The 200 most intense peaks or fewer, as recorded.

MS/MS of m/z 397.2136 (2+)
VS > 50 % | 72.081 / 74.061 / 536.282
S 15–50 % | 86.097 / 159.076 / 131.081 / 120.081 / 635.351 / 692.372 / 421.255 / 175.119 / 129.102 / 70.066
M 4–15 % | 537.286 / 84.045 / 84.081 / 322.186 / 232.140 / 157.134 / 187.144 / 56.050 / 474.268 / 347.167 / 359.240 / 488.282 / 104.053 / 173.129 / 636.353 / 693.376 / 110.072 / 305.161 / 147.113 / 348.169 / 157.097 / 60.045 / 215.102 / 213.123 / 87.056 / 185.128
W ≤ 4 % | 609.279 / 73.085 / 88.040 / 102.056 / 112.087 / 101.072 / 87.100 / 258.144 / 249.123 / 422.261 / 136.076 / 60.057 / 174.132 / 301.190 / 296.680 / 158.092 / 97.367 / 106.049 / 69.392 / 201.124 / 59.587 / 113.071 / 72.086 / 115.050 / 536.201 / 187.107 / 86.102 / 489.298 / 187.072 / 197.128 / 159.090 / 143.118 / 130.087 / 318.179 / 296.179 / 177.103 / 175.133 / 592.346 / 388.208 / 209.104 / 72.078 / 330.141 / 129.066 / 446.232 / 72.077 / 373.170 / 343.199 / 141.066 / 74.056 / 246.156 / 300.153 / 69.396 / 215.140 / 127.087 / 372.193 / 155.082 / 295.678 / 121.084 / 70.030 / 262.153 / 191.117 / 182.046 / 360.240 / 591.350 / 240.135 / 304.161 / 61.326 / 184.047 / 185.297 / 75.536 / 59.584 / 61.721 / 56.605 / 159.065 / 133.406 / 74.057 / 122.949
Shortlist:
- TGVDVFR (firm, 99%)
Mods: none | Theoretical neutral mass: 792.4130 Da | Precursor error: -0.4 ppm | Matched intensity: 63% | Bonds covered: 6 of 6 | Protein: Pyruvate carboxylase (Pden_4144, A1B9L4) | Protein's organism: Paracoccus denitrificans | Order not shown by the fragments: none
Peak identities:
175.119,y1
322.186,y2
421.255,y3
536.282,y4
635.351,y5
318.179,y5 2+
692.372,y6
159.076,b2
258.144,b3
373.170,b4
158.092,y1-NH3
305.161,y2-NH3
141.066,b2-H2O
240.135,b3-H2O
74.061,a1
131.081,a2
388.208,parent-H2O 2+
129.102,GV-CO internal
157.097,GV internal
187.107,VD-CO internal
215.102,VD internal
72.081,imm V
88.040,imm D
112.087,imm R-NH3
120.081,imm F
73.085,imm V iso1
121.084,imm F iso1
422.261,y3 iso1
537.286,y4 iso1
636.353,y5 iso1
693.376,y6 iso1

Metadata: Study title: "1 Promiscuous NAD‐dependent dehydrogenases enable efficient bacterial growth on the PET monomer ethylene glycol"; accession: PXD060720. Species: Paracoccus denitrificans SD1. Sample conditions: material: cells. Digestion was done with trypsin. Which instrument and fragmentation? Orbitrap Exploris 480 and HCD.